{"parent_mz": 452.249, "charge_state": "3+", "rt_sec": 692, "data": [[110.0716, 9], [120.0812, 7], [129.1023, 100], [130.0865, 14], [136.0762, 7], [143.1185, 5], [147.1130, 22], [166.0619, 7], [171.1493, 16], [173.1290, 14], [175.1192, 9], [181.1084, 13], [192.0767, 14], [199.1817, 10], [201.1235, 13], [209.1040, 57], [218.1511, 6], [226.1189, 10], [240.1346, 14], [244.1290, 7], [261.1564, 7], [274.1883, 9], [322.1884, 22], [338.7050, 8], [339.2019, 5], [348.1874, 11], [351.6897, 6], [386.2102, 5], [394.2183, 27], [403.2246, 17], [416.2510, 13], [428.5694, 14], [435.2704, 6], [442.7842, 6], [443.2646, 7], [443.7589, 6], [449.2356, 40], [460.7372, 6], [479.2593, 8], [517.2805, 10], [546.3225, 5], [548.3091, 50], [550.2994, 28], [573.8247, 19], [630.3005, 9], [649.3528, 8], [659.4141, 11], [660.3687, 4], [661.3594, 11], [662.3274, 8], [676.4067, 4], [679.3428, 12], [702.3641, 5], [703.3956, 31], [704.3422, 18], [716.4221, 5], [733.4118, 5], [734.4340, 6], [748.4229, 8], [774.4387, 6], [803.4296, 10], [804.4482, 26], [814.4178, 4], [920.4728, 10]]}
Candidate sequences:
1. AHLLDEKVTSNK [99%]
Calculated mass: 1353.7252 Da; Intensity explained: 63%; Bonds covered: 11 of 11; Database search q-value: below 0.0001; Protein's organism: Cellulophaga lytica; Neutral mass: 1353.725 Da
Explained peaks:
mz,ion
147.1130,y1
261.1564,y2
348.1874,y3
449.2356,y4
548.3091,y5
676.4067,y6
338.7050,y6 2+
403.2246,y7 2+
920.4728,y8
460.7372,y8 2+
517.2805,y9 2+
573.8247,y10 2+
428.5694,y11 3+
209.1040,b2
322.1884,b3
435.2704,b4
550.2994,b5
679.3428,b6
129.1023,y1-H2O
130.0865,y1-NH3
244.1290,y2-NH3
394.2183,y7-H2O 2+
181.1084,a2
173.1290,internal-VT-CO
201.1235,internal-VT
416.2510,internal-KVTS
479.2593,internal-HLLD
110.0716,immonium H

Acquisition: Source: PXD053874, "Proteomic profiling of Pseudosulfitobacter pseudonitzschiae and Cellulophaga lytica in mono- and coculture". Organisms in this study: Cellulophaga lytica and Pseudosulfitobacter pseudonitzschiae. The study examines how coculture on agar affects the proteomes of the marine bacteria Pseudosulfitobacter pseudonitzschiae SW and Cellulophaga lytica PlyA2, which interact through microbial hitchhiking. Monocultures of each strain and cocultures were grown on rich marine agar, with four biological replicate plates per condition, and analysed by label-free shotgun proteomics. Sample conditions: material: cells from agar colonies; medium: RMAR agar (1.2% agar). The digestion used trypsin. The fragmentation method was HCD, and the measurements were made on Orbitrap Exploris 480.